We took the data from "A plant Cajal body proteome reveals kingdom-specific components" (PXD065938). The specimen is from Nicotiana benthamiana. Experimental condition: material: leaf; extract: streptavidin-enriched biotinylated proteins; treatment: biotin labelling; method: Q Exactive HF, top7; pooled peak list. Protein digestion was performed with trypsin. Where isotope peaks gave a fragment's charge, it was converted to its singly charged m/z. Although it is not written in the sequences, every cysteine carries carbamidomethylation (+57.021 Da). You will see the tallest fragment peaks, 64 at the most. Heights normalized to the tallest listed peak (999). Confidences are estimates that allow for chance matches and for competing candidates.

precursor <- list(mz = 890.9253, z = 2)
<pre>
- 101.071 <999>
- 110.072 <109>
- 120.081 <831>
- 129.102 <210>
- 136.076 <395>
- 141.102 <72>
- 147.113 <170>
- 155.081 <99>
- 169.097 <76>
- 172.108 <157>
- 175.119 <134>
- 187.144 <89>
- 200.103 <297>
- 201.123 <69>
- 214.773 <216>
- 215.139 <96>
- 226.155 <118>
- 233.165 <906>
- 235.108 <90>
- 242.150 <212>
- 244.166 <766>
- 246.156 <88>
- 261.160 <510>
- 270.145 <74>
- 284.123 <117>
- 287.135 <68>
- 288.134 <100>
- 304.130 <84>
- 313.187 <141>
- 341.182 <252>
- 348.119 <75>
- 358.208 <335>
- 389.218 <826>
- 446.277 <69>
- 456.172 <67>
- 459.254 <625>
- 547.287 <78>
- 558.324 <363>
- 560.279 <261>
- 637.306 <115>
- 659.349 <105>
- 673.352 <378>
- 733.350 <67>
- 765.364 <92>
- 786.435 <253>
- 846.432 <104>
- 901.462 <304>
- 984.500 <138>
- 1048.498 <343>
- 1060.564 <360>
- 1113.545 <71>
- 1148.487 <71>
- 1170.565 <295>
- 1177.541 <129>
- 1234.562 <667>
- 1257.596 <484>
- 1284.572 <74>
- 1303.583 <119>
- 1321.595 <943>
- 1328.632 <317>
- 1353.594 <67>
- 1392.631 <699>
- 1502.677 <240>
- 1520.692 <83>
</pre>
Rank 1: FLQASGEM[+15.9949]DLDVTNPK
Posterior probability: 0.99
Modifications: oxidation on M8
Calculated monoisotopic mass: 1779.8349 Da
Share of listed intensity explained: 80%
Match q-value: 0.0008
Identified fragments: {"147.113": "y1", "244.166": "y2", "358.208": "y3", "459.254": "y4", "558.324": "y5", "673.352": "y6", "786.435": "y7", "901.462": "y8", "1048.498": "y9", "1177.541": "y10", "1234.562": "y11", "1321.595": "y12", "1392.631": "y13", "1520.692": "y14", "261.160": "b2", "389.218": "b3", "547.287": "b5", "733.350": "b7", "129.102": "y1-H2O", "226.155": "y2-H2O", "341.182": "y3-NH3", "984.500": "y9-CH4SO", "1113.545": "y10-CH4SO", "1170.565": "y11-CH4SO", "1257.596": "y12-CH4SO", "1303.583": "y12-H2O", "1328.632": "y13-CH4SO", "1502.677": "y14-H2O", "233.165": "a2", "172.108": "int. QA-CO", "200.103": "int. QA", "201.123": "int. VT", "242.150": "int. LQ", "287.135": "int. QAS", "313.187": "int. LQA", "101.071": "imm. Q", "120.081": "imm. F"}